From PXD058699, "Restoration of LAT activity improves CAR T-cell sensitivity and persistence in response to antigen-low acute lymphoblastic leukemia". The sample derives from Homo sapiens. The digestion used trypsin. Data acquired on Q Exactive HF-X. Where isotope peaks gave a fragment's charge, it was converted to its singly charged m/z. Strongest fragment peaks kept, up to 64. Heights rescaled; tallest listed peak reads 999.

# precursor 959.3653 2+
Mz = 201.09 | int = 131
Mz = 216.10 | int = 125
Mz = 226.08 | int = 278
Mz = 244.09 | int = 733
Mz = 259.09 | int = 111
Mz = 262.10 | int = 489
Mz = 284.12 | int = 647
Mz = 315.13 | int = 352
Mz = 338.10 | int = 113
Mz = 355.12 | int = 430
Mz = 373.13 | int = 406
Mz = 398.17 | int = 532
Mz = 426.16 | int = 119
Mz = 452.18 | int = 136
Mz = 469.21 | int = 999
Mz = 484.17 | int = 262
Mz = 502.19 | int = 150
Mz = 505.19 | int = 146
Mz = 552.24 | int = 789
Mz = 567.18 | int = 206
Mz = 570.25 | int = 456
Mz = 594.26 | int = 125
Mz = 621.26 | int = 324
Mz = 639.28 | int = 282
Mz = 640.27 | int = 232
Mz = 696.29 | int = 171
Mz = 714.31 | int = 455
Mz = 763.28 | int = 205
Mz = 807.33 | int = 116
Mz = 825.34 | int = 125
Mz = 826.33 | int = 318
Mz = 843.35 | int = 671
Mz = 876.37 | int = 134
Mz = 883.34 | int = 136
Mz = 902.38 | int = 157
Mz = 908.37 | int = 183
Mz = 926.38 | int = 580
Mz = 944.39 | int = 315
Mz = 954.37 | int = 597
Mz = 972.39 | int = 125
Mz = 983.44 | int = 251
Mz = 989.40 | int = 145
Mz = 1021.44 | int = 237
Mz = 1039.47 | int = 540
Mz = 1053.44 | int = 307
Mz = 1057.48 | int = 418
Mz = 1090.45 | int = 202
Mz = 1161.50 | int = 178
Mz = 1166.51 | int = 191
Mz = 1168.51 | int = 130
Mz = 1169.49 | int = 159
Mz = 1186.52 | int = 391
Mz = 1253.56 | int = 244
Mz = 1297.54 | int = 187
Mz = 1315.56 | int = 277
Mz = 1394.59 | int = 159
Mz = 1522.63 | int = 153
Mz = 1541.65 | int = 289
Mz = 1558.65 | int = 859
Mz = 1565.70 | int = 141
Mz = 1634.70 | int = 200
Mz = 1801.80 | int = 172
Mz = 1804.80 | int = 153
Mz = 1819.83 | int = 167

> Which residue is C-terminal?
Aspartate (D).

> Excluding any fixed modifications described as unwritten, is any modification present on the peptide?
Yes, the peptide has phosphorylation on T1.

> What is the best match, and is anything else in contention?
T[+79.9663]AENATSGETLEENEAGD
Match confidence: firm, 99%

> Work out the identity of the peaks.
201.09	internal AE
244.09	y3-H2O
259.09	internal EE
262.10	y3
284.12	b3-H3PO4
315.13	internal AEN
373.13	y4-H2O
398.17	b4-H3PO4
469.21	b5-H3PO4
505.19	y5
567.18	b5
570.25	b6-H3PO4
714.31	b8-H3PO4
763.28	y7
843.35	b9-H3PO4
876.37	y8
944.39	b10-H3PO4
1057.48	b11-H3PO4
1186.52	b12-H3PO4
1315.56	b13-H3PO4
1558.65	b15-H3PO4

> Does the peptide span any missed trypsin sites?
No site was missed.

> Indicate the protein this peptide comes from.
Proliferation-associated protein 2G4 (PA2G4, Q9UQ80), residues 377 to 394.

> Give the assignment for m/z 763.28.
The peak at m/z 763.28 belongs to y7, i.e. the last 7 residues (EENEAGD), charge 1+.